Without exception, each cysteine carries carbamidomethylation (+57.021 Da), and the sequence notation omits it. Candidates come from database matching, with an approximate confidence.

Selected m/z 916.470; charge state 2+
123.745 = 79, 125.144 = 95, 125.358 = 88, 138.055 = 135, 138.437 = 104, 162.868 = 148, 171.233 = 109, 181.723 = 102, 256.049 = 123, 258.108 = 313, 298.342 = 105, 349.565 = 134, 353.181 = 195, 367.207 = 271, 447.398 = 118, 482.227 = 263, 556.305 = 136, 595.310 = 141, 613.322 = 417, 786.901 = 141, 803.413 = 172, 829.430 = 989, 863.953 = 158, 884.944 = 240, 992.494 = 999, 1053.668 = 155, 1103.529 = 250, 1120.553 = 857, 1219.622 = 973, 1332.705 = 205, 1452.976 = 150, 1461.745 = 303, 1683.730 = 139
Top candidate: ELQELVQYPVEHPDK[+8.0142] (very strong, 99%)
Mods: a heavy SILAC label on K15
Chemical formula: C76[13C]6H126N18[15N]2O27
Calculated monoisotopic mass: 1830.9243 Da
Explained intensity: 72%
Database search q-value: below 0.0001
Organism: Homo sapiens
Observed mass: 1830.925 Da
Residues whose order the peaks leave open: E1-Q3, P9-H12, P13-K15
Interpreted peaks:
| m/z | ion |
|---|---|
| 367.207 | y(3) |
| 829.430 | y(7) |
| 992.494 | y(8) |
| 1120.553 | y(9) |
| 1219.622 | y(10) |
| 1332.705 | y(11) |
| 1461.745 | y(12) |
| 613.322 | b(5) |
| 1103.529 | y(9)-NH3 |
| 786.901 | y(13)-NH3 2+ |
| 353.181 | b(3)-H2O |
| 482.227 | b(4)-H2O |
| 595.310 | b(5)-H2O |
| 258.108 | int(QE) |

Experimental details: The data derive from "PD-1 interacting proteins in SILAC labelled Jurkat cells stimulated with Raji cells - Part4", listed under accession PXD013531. Source organism: Homo sapiens. Sample details: strain: Jurkat T cells with heavy-labelled Raji B cells; material: PD-1-OST affinity-purified complexes from cell lysate; extract: Strep-Tactin affinity purification. The digestion used trypsin. Spectrometer: Orbitrap Fusion Lumos. Processing: isotope clusters collapsed and converted to charge 1; other peaks left as measured.